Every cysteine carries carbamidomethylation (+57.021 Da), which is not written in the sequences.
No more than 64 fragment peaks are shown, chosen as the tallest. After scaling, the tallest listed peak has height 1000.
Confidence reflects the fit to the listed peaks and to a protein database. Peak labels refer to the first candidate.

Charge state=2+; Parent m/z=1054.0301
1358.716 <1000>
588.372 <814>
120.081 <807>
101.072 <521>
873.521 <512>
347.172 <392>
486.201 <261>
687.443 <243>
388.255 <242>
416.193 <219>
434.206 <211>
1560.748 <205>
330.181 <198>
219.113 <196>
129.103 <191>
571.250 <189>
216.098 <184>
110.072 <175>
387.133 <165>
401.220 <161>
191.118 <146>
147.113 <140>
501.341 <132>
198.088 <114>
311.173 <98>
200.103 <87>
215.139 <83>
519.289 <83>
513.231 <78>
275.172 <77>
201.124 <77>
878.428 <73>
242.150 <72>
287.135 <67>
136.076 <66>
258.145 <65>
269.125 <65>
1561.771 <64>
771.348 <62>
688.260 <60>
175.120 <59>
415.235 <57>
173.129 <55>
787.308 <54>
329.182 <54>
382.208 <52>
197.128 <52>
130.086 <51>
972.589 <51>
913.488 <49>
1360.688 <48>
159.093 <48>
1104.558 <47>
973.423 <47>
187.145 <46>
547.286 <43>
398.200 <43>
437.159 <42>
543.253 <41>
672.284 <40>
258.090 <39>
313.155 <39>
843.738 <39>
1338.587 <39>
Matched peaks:
| m/z | ion |
|---|---|
| 147.113 | y1 |
| 275.172 | y2 |
| 388.255 | y3 |
| 501.341 | y4 |
| 588.372 | y5 |
| 687.443 | y6 |
| 873.521 | y7 |
| 972.589 | y8 |
| 1358.716 | y11 |
| 219.113 | b2 |
| 347.172 | b3 |
| 434.206 | b4 |
| 547.286 | b5 |
| 129.103 | y1-H2O |
| 130.086 | y1-NH3 |
| 258.145 | y2-NH3 |
| 416.193 | b4-H2O |
| 191.118 | a2 |
| 173.129 | internal-SL-CO |
| 198.088 | internal-QS-H2O |
| 200.103 | internal-AQ |
| 201.124 | internal-SL |
| 216.098 | internal-QS |
| 242.150 | internal-LQ |
| 258.090 | internal-PC |
| 269.125 | internal-AQS-H2O |
| 287.135 | internal-AQS |
| 311.173 | internal-QSL-H2O |
| 329.182 | internal-QSL |
| 387.133 | internal-PCE |
| 486.201 | internal-PCEV |
| 672.284 | internal-PCEVW |
| 771.348 | internal-PCEVWV |
| 101.072 | Q immonium |
| 120.081 | F immonium |
| 159.093 | W immonium |
Sequences that fit:
1. FAQSLSDPCEVWVSILQK - confident, 99%
Molecular formula: C95H147N23O29S
Explained intensity: 77%
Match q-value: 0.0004
Protein: Calpain, putative cysteine peptidase, Clan CA, family C2, putative (TB927.1.2120, Q4GZ09)
Residues: 348-365

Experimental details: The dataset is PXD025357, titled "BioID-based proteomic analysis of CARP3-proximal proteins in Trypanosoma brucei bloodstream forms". Taxon: Trypanosoma brucei. Sample conditions: material: cells; time: bloodstream form. Peptides were generated by digestion with trypsin. Spectra were acquired on Q Exactive. The software merged each recognised isotope cluster into one peak at charge 1.